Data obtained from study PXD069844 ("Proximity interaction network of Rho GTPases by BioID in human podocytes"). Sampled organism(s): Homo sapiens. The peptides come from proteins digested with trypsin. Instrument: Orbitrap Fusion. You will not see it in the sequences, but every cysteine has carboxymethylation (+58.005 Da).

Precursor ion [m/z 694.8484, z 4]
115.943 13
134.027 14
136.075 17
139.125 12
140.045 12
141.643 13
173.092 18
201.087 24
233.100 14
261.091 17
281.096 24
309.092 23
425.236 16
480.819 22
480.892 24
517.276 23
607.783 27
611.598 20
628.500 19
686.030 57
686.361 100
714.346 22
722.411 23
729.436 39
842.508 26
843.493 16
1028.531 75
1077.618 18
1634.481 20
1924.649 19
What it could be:
1. EAVCFIPGEGHTLQEHQIVLVEGGR - 0.60
2. other - 0.40
Fragment assignments: a2 at 173.092, b2 at 201.087, y5 at 517.276, y19+++ at 686.030, y19+++ isotope at 686.361, y7 at 729.436, y8 at 842.508, y19++ at 1028.531